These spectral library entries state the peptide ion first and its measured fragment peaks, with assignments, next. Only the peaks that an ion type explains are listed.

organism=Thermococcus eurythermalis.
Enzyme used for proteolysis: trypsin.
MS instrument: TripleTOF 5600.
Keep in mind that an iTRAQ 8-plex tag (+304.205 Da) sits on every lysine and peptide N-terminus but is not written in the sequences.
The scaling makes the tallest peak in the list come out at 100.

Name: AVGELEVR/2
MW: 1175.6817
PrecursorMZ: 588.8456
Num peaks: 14
175.1185 19 y1
274.1880 31 y2
305.2114 7 tag ion
348.2526 4 a1
376.2460 26 b1
475.3167 10 b2
516.3078 6 y4
532.3353 5 b3
661.3778 13 b4
702.3708 10 y6
774.4705 7 b5
801.4407 27 y7
903.5084 9 b6
1176.6854 100 precursor
Reliability: very high

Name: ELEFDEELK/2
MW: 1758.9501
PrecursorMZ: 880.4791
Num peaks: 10
305.2102 28 tag ion
519.3469 23 a2
676.3712 74 b3
822.4713 26 y4
823.4541 58 b4
938.4627 100 b5
1067.5306 32 b6
1084.5889 53 y6
1309.6625 30 b8
1326.7019 43 y8
Reliability: very high

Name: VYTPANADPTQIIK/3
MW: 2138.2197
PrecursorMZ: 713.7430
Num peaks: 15
136.0744 17 immonium Y
283.1385 26 PAN internal
327.1676 44 PTQ internal
404.2771 79 b1
451.3121 100 y1
539.3403 22 a2
564.3967 60 y2
567.3431 69 b2
640.3967 18 a3
650.3801 32 b3-H2O
668.3952 61 b3
677.4865 20 y3
836.4736 24 b5
1021.5590 29 b7
1136.6003 32 b8
Reliability: very high

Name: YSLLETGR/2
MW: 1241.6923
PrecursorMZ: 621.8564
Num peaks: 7
136.0751 100 immonium Y
175.1190 46 y1
305.2114 38 tag ion
333.1864 40 y3
468.2703 43 b1
775.4297 64 y7
781.4659 25 b4
Reliability: high